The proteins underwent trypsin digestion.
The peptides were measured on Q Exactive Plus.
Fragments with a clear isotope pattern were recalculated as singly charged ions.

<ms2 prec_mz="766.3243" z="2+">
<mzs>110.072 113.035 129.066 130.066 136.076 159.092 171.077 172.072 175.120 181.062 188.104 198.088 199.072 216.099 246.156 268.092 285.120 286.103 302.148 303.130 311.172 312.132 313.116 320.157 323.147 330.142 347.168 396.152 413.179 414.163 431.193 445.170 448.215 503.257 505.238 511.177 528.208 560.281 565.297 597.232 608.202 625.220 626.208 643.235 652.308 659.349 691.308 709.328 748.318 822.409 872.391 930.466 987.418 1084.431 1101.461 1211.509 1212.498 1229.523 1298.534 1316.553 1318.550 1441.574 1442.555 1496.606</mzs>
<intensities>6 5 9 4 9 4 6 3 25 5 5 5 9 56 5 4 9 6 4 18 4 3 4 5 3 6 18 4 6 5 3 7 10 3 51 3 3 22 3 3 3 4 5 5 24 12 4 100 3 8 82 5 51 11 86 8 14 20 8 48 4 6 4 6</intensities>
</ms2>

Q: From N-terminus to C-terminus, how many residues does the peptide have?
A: 14 residues.

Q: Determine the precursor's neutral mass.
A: Applying (m/z − 1.00728) × 2 yields 1530.634 Da.

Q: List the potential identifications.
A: TNSQNDYGFGTGDR
Certainty: 99%
Lower-ranked matches: none in contention

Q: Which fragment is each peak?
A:
709.328  y(7)
1101.461  y(10)
872.391  y(8)
216.099  b(2)
987.418  y(9)
505.238  y(5)
1316.553  y(12)
175.120  y(1)
652.308  y(6)
1229.523  y(11)
303.130  b(3)
347.168  y(3)
1212.498  y(11)-NH3
1084.431  b(10)
448.215  y(4)
136.076  immonium Y
285.120  b(3)-H2O
199.072  b(2)-NH3
1211.509  y(11)-H2O
1298.534  y(12)-H2O
445.170  int SQND
286.103  b(3)-NH3
330.142  y(3)-NH3
413.179  b(4)-H2O
188.104  a(2)
198.088  b(2)-H2O
414.163  b(4)-NH3
643.235  b(6)-NH3
431.193  b(4)
528.208  b(5)-NH3

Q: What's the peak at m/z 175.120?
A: That peak, m/z 175.120, is y(1): the last residue (R), charge 1+.

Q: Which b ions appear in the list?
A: b2, b3, b4 and b10.